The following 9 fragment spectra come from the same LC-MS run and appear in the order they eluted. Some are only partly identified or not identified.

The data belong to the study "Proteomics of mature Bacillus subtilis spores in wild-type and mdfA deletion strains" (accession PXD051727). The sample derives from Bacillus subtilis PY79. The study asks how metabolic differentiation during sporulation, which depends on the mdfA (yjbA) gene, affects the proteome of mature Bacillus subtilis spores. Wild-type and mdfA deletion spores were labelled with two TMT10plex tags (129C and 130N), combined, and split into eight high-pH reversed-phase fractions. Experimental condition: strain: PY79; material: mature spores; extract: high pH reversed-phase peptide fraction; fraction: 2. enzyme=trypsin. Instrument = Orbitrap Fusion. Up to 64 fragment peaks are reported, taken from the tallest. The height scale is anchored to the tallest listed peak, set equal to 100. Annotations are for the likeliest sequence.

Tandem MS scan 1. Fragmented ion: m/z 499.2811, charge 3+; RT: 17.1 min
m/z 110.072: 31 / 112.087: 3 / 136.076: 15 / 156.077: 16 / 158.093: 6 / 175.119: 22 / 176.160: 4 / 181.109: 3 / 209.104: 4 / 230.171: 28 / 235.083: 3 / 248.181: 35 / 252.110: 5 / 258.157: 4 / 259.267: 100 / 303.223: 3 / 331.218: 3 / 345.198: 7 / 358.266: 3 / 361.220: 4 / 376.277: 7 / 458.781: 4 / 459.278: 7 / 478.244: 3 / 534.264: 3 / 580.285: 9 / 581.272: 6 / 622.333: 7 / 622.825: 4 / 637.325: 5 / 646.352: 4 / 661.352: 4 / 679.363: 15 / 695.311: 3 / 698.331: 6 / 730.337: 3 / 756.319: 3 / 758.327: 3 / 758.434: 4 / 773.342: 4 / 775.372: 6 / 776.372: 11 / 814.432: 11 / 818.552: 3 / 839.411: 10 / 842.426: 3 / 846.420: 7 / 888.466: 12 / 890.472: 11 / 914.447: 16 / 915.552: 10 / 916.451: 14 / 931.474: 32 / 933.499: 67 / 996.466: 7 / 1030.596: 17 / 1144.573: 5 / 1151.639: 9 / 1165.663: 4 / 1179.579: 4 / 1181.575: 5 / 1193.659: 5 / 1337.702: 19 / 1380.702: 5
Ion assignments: 230.171 = tag ion; 175.119 = y1; 1030.596 = b5; 136.076 = imm. Y; 580.285 = y4; 1151.639 = y7; 345.198 = b1; 158.093 = y1-NH3; 1193.659 = b6; 1165.663 = a6; 458.781 = b4²⁺; 695.311 = y5; 112.087 = imm. R-NH3
Match: [TMT6plex]-N[Deamidated]K[TMT6plex]VN[Deamidated]NYQR
Assignment confidence: more likely than not
Other contenders: [TMT6plex]-N[Deamidated]K[TMT6plex]VNN[Deamidated]YQR - less likely
Neutral mass: 1494.821 Da

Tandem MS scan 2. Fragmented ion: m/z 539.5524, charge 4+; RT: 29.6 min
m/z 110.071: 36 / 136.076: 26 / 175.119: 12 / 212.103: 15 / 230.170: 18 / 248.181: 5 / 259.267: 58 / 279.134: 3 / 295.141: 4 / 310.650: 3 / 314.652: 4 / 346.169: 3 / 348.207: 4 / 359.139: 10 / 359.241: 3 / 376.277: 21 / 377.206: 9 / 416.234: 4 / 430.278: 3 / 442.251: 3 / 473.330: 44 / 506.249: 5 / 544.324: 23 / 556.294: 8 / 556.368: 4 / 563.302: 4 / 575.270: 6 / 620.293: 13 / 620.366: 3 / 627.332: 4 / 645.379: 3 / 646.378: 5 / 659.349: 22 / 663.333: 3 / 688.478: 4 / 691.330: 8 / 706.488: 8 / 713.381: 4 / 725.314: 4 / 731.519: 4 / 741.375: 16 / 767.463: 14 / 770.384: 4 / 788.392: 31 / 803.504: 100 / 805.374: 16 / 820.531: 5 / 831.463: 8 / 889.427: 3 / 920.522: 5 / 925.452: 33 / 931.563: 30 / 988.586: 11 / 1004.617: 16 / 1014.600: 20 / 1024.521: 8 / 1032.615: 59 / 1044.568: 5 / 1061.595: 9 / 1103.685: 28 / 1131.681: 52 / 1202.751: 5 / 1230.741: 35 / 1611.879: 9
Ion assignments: 803.504 = b3; 1032.615 = b5; 1131.681 = b6; 110.071 = imm. H; 1230.741 = b7; 925.452 = y8; 788.392 = y7; 931.563 = b4; 1103.685 = a6; 544.324 = y5; 659.349 = y6; 1014.600 = b5-H2O; 230.170 = tag ion; 1004.617 = a5; 175.119 = y1; 1611.879 = b10; 1024.521 = y9; 1202.751 = a7; 770.384 = y7-H2O; 688.478 = b2; 430.278 = y4; 359.241 = y3
Match: [TMT6plex]-K[TMT6plex]TN[Deamidated]QTVVHEDNAAIR
Assignment confidence: almost certain
Modifications: a TMT 6/10/11-plex tag on the N-terminus, a TMT 6/10/11-plex tag on K1 and deamidation on N3
Calculated monoisotopic mass: 2154.1799 Da
Neutral mass: 2154.180 Da

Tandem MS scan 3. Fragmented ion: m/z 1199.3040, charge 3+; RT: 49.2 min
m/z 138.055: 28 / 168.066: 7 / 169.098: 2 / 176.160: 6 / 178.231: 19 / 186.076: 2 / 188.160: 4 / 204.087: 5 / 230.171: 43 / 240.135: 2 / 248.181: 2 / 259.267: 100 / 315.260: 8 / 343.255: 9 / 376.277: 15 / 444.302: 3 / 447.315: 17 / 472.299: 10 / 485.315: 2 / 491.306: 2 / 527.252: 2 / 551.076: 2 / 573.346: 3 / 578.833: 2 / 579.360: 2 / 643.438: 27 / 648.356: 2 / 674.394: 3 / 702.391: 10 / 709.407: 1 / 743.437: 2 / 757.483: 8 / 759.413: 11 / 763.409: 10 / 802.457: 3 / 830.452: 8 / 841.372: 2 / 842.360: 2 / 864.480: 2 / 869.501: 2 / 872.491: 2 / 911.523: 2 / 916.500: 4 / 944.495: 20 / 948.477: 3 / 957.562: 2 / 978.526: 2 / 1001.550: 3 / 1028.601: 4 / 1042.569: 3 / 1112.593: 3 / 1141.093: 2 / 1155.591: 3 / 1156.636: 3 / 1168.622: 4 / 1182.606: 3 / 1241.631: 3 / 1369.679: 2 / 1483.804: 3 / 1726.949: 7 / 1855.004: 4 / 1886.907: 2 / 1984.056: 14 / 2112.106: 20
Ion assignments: 230.171 = tag ion; 643.438 = y4; 2112.106 = b15; 944.495 = b7; 447.315 = y2; 376.277 = y1; 1984.056 = b14; 759.413 = b5; 472.299 = b2; 702.391 = b4; 343.255 = b1; 757.483 = y5; 830.452 = b6; 315.260 = a1; 1726.949 = b12; 1855.004 = b13; 916.500 = a7; 1028.601 = y8; 1241.631 = b10; 573.346 = b3; 1483.804 = y13; 802.457 = a6; 674.394 = a4; 444.302 = a2; 1112.593 = b9; 957.562 = y7; 911.523 = int. PAEQK[TMT6plex]Q; 240.135 = int. PAA; 1369.679 = b11; 527.252 = int. PAASEA; 869.501 = y6-NH3; 169.098 = int. PA
Match: [TMT6plex]-IETEGANPAEQK[TMT6plex]QEQPAASEAAENPVAK[TMT6plex] as its M+1 isotope
Assignment confidence: almost certain
Modifications: a TMT 6/10/11-plex tag on the N-terminus, a TMT 6/10/11-plex tag on K12 and a TMT 6/10/11-plex tag on K28
Calculated monoisotopic mass: 3593.8782 Da
Neutral mass: 3594.890 Da (M+1 peak)

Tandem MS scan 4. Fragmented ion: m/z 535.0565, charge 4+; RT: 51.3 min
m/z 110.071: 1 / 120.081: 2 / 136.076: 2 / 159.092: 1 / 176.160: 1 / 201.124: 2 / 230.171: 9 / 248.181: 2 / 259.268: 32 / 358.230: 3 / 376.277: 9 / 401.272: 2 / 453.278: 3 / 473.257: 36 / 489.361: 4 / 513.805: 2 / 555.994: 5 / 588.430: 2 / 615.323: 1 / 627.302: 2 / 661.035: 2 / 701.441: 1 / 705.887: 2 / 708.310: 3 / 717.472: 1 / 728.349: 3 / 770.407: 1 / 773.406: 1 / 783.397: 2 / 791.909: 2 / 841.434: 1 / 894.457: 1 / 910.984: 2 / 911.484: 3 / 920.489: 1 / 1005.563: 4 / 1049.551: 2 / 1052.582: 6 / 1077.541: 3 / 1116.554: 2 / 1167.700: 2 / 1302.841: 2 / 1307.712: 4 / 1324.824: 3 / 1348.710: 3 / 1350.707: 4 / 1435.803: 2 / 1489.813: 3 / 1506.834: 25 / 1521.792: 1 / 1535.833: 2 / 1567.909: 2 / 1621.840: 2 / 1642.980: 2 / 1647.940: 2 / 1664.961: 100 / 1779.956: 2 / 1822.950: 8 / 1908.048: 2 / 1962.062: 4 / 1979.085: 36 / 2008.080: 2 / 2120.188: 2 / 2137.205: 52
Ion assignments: 1664.961 = y10; 2137.205 = precursor; 473.257 = b2; 376.277 = y1; 230.171 = tag ion; 489.361 = y2; 358.230 = b1; 1567.909 = y9; 588.430 = y3; 1302.841 = y7; 1647.940 = y10-NH3; 717.472 = y4
Match: [TMT6plex]-QDPNEVK[TMT6plex]EEVIK[TMT6plex] and a sodium ion in place of a proton (+21.982 Da), position not fixed by the fragments
Assignment confidence: highly likely
Neutral mass: 2136.197 Da

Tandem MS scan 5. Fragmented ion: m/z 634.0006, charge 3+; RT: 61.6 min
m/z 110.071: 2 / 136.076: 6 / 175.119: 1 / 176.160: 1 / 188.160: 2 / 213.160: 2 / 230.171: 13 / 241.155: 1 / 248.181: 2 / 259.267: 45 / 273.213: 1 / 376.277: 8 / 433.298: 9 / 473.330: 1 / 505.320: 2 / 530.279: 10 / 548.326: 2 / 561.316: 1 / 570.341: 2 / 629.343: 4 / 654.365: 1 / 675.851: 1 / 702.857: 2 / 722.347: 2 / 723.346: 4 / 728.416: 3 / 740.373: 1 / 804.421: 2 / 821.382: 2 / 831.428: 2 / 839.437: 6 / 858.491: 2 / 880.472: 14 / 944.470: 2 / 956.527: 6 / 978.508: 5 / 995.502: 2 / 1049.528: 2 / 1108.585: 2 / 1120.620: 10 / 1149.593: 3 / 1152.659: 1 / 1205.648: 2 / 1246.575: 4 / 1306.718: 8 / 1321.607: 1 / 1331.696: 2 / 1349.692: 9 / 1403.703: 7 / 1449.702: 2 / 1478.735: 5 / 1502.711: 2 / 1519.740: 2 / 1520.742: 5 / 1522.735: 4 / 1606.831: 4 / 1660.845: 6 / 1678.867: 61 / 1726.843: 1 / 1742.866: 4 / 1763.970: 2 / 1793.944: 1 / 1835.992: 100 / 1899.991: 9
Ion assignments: 230.171 = tag ion; 530.279 = b4; 1899.991 = precursor; 433.298 = y2; 376.277 = y1; 1306.718 = y11-CH4SO; 1403.703 = b13-CH4SO; 978.508 = b8; 629.343 = b5; 728.416 = b6; 858.491 = y7-CH4SO; 1108.585 = y9-CH4SO; 995.502 = y8-CH4SO; 548.326 = y3; 1449.702 = b13-H2O; 1205.648 = b11
Match: [TMT6plex]-GGADVVIDAVGM[Oxidation]DGK[TMT6plex] with a sodium ion in place of a proton (+21.982 Da); the site is not settled
Assignment confidence: about even
Neutral mass: 1898.980 Da

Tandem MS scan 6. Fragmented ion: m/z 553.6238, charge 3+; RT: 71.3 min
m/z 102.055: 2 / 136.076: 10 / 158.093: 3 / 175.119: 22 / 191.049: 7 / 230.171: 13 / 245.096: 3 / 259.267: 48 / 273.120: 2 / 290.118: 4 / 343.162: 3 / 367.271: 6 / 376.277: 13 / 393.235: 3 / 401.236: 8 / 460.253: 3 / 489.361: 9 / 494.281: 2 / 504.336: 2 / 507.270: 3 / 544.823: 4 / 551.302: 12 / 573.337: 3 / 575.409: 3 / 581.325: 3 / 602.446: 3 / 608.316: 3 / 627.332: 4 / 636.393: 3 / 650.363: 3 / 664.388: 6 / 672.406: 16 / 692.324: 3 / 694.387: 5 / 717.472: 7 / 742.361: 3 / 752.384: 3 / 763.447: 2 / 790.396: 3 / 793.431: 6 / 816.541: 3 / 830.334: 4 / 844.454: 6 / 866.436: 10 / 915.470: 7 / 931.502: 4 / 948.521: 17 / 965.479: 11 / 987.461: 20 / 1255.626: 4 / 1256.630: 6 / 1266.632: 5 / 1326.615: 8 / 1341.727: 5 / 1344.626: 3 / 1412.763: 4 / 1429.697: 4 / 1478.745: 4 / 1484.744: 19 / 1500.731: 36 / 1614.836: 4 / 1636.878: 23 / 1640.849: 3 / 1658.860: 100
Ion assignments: 1658.860 = precursor; 175.119 = y1; 987.461 = b7; 1484.744 = b12; 672.406 = y6; 230.171 = tag ion; 551.302 = b3; 136.076 = imm. Y; 1256.630 = b10; 844.454 = y8; 664.388 = b4; 1266.632 = y12; 393.235 = b1; 158.093 = y1-NH3; 573.337 = y5; 460.253 = y4; 636.393 = a4; 494.281 = b2; 273.120 = y2-NH3
Match: [TMT6plex]-YTGLEGDVLGIDR with a sodium ion in place of a proton (+21.982 Da); the site is not settled
Assignment confidence: highly likely
Neutral mass: 1657.850 Da

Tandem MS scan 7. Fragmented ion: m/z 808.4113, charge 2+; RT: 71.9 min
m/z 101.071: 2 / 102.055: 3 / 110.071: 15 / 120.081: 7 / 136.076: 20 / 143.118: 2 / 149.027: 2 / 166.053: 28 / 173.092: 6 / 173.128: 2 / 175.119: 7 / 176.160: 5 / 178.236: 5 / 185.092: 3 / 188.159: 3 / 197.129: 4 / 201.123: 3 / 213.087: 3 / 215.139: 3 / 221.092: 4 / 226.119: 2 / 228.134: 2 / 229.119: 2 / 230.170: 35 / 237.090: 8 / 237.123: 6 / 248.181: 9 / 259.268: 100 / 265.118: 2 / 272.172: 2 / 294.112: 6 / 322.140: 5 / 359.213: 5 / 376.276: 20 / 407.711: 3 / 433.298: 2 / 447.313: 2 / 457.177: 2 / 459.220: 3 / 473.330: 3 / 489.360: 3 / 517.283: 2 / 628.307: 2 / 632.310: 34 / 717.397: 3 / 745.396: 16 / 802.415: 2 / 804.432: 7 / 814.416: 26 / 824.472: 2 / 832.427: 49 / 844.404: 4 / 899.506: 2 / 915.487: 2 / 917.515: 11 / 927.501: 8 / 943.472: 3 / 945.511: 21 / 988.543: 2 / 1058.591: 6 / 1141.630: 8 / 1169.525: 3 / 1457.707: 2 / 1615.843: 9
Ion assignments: 832.427 = b6; 230.170 = tag ion; 632.310 = b4; 166.053 = y1; 814.416 = b6-H2O; 945.511 = b7; 136.076 = imm. Y; 745.396 = b5; 917.515 = a7; 927.501 = b7-H2O; 237.090 = y2; 1141.630 = b9-H2O; 804.432 = a6; 1058.591 = b8; 294.112 = y3; 237.123 = int. TY-CO; 173.092 = y2-CH4SO; 359.213 = b1; 322.140 = int. TYG; 221.092 = int. YG; 197.129 = int. IT-H2O; 102.055 = imm. E; 717.397 = a5; 201.123 = int. LS; 215.139 = int. IT; 265.118 = int. TY; 457.177 = y4; 173.128 = int. LS-CO; 517.283 = b3; 229.119 = int. DL
Match: [TMT6plex]-EGTDLSIITYGAM[Oxidation]
Assignment confidence: almost certain
Modifications: a TMT 6/10/11-plex tag on the N-terminus and oxidation on M13
Calculated monoisotopic mass: 1614.8014 Da
Neutral mass: 1614.808 Da

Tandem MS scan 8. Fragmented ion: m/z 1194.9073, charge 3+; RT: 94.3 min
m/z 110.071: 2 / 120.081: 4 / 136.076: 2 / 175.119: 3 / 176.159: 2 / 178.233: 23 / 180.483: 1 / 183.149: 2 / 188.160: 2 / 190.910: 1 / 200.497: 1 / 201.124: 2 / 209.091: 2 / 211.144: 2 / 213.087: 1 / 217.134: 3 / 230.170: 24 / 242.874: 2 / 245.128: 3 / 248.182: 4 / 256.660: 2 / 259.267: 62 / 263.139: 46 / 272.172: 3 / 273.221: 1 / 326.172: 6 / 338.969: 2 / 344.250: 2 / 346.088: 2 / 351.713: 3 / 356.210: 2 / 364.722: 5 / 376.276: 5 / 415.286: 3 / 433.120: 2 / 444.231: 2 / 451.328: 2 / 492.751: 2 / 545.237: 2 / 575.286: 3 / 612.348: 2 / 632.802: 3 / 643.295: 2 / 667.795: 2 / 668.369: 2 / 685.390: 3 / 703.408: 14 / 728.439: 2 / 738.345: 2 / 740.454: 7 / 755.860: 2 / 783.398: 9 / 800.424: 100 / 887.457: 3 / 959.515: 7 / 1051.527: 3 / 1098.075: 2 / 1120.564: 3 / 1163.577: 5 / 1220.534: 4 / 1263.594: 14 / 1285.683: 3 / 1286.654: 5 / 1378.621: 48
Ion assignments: 800.424 = b5; 1378.621 = b10; 263.139 = y2; 230.170 = tag ion; 1263.594 = b9; 783.398 = b5-NH3; 326.172 = int. PID; 120.081 = imm. F; 415.286 = int. GK[TMT6plex]; 685.390 = b4; 887.457 = b6; 245.128 = y2-H2O; 183.149 = int. PI-CO; 738.345 = b11²⁺; 668.369 = b4-NH3; 545.237 = int. PFAND; 201.124 = int. IS; 444.231 = b6²⁺; 433.120 = int. SDDD; 211.144 = int. PI; 346.088 = int. DDD; 213.087 = int. DP
Match: [TMT6plex]-RNQGN[Deamidated]SFNDDPFANDGK[TMT6plex]PIDISDDDLPF
Assignment confidence: highly likely
Modifications: a TMT 6/10/11-plex tag on the N-terminus, deamidation on N5 and a TMT 6/10/11-plex tag on K17
Calculated monoisotopic mass: 3581.6952 Da
Neutral mass: 3581.700 Da

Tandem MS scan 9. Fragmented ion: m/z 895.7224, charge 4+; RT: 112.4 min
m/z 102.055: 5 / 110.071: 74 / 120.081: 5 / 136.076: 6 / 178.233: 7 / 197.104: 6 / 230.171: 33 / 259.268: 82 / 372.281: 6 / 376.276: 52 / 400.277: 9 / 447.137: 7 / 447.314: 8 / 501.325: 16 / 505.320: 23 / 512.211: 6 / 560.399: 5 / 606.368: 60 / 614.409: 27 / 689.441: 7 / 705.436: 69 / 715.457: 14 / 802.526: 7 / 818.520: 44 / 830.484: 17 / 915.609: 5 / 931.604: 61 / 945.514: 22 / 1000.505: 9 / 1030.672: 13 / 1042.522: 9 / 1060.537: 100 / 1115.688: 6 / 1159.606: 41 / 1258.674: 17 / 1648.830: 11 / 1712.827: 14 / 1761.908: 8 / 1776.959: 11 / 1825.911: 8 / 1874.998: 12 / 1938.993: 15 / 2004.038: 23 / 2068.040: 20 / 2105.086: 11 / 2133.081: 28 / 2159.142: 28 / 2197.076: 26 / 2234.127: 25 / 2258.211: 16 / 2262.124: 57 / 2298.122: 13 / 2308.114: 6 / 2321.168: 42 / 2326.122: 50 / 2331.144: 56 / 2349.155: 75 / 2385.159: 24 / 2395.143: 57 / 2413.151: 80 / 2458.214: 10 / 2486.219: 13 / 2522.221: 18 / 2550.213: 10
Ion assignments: 1060.537 = b8; 2413.151 = b20; 2349.155 = b20-CH4SO; 110.071 = imm. H; 705.436 = y4; 931.604 = y6; 606.368 = y3; 2262.124 = b19-CH4SO; 2395.143 = b20-H2O; 376.276 = y1; 2326.122 = b19; 818.520 = y5; 1159.606 = b9; 230.171 = tag ion; 2133.081 = b18-CH4SO; 2159.142 = y17-CH4SO; 614.409 = b4; 2197.076 = b18; 2385.159 = a20; 2004.038 = b17-CH4SO; 505.320 = y2; 945.514 = b7; 2068.040 = b17; 2522.221 = a21; 1258.674 = b10; 830.484 = b6; 2258.211 = y18-CH4SO; 501.325 = b3; 1938.993 = b16; 1712.827 = b14; 715.457 = b5; 2486.219 = b21-CH4SO; 2298.122 = a19; 1030.672 = y7; 1874.998 = b16-CH4SO; 1648.830 = b14-CH4SO; 2550.213 = b21; 400.277 = b2; 1042.522 = b8-H2O; 1825.911 = b15; 1761.908 = b15-CH4SO; 447.137 = int. TDDD; 2308.114 = b19-H2O; 372.281 = a2; 102.055 = imm. E
Match: [TMT6plex]-GITLTDDDVVVGM[Oxidation]EILEEESHVLIVTEK[TMT6plex] with a sodium ion in place of a proton (+21.982 Da); the site is not settled
Assignment confidence: highly likely
Neutral mass: 3578.860 Da